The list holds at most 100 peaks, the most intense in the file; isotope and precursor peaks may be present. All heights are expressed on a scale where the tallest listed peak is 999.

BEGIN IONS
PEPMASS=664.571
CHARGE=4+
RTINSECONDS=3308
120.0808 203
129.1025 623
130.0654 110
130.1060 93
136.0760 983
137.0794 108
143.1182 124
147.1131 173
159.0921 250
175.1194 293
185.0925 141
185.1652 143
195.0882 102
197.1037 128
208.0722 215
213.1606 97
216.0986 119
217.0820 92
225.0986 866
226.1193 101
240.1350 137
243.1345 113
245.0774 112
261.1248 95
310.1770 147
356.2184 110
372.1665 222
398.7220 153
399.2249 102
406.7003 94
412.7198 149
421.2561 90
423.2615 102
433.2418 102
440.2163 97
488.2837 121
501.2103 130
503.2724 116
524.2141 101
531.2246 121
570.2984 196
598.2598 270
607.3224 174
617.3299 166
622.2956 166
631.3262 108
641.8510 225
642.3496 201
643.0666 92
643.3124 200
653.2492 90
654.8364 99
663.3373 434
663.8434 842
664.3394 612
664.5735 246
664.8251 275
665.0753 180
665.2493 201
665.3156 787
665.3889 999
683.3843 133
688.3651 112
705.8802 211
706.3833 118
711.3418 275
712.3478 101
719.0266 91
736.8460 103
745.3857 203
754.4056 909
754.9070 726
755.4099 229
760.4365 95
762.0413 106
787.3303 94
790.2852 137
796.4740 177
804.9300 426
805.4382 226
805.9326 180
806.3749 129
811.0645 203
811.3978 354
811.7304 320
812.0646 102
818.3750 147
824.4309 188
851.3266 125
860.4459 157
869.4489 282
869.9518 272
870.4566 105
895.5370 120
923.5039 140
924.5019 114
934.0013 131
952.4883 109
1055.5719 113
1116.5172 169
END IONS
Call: SHFEC[+57.0215]EKETPQSLAFTRGEVFR 99%
PTMs: carbamidomethylation on C5
Elemental formula: C116H175N33O37S
Calculated mass: 2654.2547 Da
Share of listed intensity explained: 39%
From protein: Tight junction protein 2 (TJP2, Q9UDY2)
Organism: Homo sapiens
Peak labels:
754.4056  y13^2
225.0986  b2
754.9070  y13^2 isotope
804.9300  y14^2
811.3978  y20^3 isotope
811.7304  y20^3 2nd isotope
175.1194  y1
869.4489  y15^2
664.8251  precursor^4 isotope
869.9518  y15^2 isotope
664.5735  precursor^4
755.4099  y13^2 2nd isotope
805.4382  y14^2 isotope
641.8510  y11^2
372.1665  b3
705.8802  y12^2
811.0645  y20^3
120.0808  immonium F
642.3496  y11^2 isotope
665.0753  precursor^4 2nd isotope
805.9326  y14^2 2nd isotope
607.3224  y5
860.4459  y15-18^2
790.2852  b6
501.2103  b4
197.1037  a2
706.3833  y12^2 isotope
503.2724  y13^3
762.0413  y19^3
870.4566  y15^2 2nd isotope
812.0646  y20^3 3rd isotope
524.2141  b8^2
719.0266  y18^3
421.2561  y3

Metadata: Species: Homo sapiens. Sample conditions: clinical group: histologically normal; time: fetal; material: liver; extract: basic reversed-phase peptide fractionation; method: basic reversed-phase fractionation, LTQ Orbitrap Elite; fraction: 11. Protease: trypsin. MS/MS fragmentation: HCD.